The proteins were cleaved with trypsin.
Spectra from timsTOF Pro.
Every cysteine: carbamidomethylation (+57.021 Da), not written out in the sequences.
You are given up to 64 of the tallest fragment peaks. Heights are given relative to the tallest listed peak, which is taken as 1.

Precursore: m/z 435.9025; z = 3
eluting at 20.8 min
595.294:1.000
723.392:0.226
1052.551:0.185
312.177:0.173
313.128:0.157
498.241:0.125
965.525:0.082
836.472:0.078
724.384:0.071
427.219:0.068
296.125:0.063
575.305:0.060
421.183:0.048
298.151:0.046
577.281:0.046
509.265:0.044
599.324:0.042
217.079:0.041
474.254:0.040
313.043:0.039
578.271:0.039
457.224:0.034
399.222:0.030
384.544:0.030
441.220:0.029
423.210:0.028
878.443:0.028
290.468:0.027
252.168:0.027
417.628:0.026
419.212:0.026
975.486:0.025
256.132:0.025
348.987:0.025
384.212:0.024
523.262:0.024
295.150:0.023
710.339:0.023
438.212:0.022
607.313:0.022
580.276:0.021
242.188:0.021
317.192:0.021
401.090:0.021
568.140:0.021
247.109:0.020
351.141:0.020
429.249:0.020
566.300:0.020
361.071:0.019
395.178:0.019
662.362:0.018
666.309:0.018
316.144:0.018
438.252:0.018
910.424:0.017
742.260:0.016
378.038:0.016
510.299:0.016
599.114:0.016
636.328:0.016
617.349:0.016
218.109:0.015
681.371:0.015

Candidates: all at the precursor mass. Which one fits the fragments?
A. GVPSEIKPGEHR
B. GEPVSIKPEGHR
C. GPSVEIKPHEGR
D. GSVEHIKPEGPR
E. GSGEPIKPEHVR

Option A: GVPSEIKPGEHR.

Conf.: 99%
Labelled peaks:
242.188 int(IK)
295.150 y2-17
298.151 y5^2
312.177 y2
421.183 int(PGEH)
423.210 y3-18
427.219 int(PSEI)
441.220 y3
474.254 y8-18^2
498.241 y4
566.300 b11^2
575.305 y10^2
577.281 y5-18
578.271 y5-17
595.294 y5
723.392 y6
836.472 y7
965.525 y8
1052.551 y9